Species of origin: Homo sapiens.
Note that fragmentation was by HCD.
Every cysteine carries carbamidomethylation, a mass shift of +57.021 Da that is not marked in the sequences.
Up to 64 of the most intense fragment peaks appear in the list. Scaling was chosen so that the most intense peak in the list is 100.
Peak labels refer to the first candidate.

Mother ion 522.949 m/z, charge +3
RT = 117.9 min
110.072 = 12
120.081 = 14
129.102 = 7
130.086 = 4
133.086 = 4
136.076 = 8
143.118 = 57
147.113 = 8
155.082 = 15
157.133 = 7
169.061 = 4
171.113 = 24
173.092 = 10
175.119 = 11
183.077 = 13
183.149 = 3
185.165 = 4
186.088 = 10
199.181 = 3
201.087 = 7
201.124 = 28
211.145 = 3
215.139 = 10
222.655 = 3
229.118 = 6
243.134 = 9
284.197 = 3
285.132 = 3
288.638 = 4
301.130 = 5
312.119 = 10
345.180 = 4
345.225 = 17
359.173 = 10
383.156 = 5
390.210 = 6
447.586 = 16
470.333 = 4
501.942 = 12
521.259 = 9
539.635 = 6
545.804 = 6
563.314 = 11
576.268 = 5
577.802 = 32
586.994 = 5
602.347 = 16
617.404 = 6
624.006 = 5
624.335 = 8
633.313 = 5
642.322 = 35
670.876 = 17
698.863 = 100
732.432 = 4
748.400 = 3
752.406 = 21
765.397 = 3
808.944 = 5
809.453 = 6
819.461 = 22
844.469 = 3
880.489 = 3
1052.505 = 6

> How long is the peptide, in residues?
It has 13 residues.

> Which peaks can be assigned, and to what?
175.119 → y1
345.225 → y3
390.210 → y6^2
521.259 → y8^2
577.802 → y9^2
642.322 → y10^2
698.863 → y11^2
748.400 → y12^2
171.113 → b2
284.197 → b3
633.313 → y10-H2O^2
143.118 → a2
215.139 → LE-CO internal
243.134 → LE internal
120.081 → imm F
136.076 → imm Y

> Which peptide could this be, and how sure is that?
AVLELFDRYDGLR
ID confidence: 0.99